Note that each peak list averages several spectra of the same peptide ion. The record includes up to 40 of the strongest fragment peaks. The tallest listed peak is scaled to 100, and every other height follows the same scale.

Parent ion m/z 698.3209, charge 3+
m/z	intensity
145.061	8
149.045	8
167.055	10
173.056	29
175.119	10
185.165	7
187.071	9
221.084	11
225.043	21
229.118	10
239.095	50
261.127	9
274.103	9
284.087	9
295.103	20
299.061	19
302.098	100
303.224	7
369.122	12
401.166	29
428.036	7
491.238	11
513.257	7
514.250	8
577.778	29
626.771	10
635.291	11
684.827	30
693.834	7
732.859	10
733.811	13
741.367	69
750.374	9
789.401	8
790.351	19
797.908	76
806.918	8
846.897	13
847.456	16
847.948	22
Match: DGEVIIVDEHT[+79.9663]GRTMQGR
Conf.: 0.50
Other contenders: DGEVIIVDEHTGRT[+79.9663]MQGR - 0.50
Positional isomers that this scan does not fully resolve.
Taxon: Escherichia coli
Ion assignments under the best match: 145.06 = a2; 173.06 = b2; 175.12 = y1; 187.07 = int. GE; 229.12 = int. EV; 274.10 = a3; 284.09 = b3-18; 302.10 = b3; 401.17 = b4; 491.24 = y4; 513.26 = y9-98^2; 514.25 = b5; 577.78 = y10-98^2; 626.77 = y10^2; 635.29 = y11-98^2; 684.83 = y12-98^2; 733.81 = y12^2; 741.37 = y13-98^2; 790.35 = y13^2; 797.91 = y14-98^2; 846.90 = y14^2

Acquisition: The sample originates from Escherichia coli. Fragmentation technique: HCD.